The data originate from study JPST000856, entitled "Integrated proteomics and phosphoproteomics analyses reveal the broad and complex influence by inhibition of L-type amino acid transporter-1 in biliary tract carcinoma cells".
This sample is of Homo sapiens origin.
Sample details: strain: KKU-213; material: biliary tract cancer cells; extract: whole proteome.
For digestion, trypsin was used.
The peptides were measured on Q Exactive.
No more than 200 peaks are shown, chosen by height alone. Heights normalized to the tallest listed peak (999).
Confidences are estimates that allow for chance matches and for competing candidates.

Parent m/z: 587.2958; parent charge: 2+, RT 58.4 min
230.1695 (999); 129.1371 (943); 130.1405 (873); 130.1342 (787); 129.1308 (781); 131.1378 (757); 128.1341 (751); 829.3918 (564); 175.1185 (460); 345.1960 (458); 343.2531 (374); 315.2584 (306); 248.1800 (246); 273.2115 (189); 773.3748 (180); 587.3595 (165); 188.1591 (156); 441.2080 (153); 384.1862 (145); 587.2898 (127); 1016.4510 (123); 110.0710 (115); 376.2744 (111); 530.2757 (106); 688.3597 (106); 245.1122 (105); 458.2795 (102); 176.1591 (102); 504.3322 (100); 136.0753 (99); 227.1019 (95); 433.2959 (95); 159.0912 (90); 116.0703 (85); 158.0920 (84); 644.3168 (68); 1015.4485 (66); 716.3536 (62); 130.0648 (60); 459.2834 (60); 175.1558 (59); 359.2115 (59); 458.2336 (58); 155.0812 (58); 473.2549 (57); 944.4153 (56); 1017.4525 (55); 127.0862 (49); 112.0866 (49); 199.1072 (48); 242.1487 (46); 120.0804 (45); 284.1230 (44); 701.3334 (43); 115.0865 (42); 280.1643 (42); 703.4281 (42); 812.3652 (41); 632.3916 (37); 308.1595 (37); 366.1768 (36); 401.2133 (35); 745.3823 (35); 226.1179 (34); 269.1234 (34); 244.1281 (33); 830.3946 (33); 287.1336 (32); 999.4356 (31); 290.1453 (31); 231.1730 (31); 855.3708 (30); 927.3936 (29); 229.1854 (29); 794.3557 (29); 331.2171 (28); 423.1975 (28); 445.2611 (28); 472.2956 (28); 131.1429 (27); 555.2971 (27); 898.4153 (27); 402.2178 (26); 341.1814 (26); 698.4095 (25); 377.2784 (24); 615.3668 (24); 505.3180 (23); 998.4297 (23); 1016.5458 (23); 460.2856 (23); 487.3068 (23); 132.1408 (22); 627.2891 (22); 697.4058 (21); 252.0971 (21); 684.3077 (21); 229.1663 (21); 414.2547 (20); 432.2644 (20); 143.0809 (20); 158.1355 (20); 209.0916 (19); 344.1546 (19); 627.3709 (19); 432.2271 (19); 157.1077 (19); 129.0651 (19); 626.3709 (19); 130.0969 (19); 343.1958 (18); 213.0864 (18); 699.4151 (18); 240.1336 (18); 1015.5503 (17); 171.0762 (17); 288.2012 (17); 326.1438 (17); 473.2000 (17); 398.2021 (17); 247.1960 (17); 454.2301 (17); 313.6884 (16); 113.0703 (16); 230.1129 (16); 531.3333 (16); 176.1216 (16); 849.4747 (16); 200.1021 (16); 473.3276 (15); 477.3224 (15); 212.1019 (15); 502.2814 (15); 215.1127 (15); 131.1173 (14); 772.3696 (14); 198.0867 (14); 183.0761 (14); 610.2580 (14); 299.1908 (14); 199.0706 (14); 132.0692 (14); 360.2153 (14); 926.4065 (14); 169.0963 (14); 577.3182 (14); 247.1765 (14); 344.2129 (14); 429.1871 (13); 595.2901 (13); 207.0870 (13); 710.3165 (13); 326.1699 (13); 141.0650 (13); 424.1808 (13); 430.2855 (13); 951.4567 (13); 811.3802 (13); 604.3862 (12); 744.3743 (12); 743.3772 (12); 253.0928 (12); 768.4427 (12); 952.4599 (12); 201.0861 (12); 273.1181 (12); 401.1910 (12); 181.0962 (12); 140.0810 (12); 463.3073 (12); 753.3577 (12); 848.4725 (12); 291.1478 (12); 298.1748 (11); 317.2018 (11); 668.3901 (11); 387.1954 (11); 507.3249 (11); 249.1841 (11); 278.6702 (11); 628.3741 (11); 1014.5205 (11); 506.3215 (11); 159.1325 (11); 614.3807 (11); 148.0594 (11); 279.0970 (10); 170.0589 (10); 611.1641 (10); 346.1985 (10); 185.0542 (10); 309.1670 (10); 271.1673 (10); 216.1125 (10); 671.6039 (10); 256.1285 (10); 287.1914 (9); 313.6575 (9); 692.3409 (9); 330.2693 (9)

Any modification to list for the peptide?
Yes - a TMT 6/10/11-plex tag on the N-terminus and deamidation on N1.

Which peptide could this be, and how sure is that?
#1 [TMT6plex]-N[Deamidated]GAGWGPER [99%]

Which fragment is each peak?
112.0866 = R-NH3 immonium, 128.1341 = reporter, 129.1308 = reporter, 129.1371 = reporter, 130.1342 = reporter, 130.1405 = reporter, 131.1378 = reporter, 131.1429 = reporter, 132.1408 = reporter iso1, 157.1077 = y1-H2O, 158.0920 = y1-NH3, 159.0912 = W immonium, 175.1185 = y1, 176.1216 = y1 iso1, 230.1695 = cleaved tag, 231.1730 = cleaved tag iso1, 284.1230 = internal GPE, 287.1336 = y2-NH3, 313.6575 = y5-H2O++, 317.2018 = a1, 345.1960 = b1, 346.1985 = b1 iso1, 384.1862 = y3-NH3, 401.2133 = y3, 441.2080 = y4-NH3, 445.2611 = a3, 458.2336 = y4, 473.2549 = b3, 502.2814 = a4, 530.2757 = b4, 587.2898 = parent++, 627.2891 = y5-NH3, 644.3168 = y5, 684.3077 = y6-NH3, 688.3597 = a5, 701.3334 = y6, 716.3536 = b5, 745.3823 = a6, 772.3696 = y7, 773.3748 = b6, 811.3802 = y8-H2O, 812.3652 = y8-NH3, 829.3918 = y8, 830.3946 = y8 iso1

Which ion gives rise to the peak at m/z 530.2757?
mz=530.2757; ion=b4; description=the first 4 residues (NGAG), charge 1+

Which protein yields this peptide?
Integrin beta-4 (ITGB4, P16144), residues 1302 to 1310.

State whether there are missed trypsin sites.
Count: 0.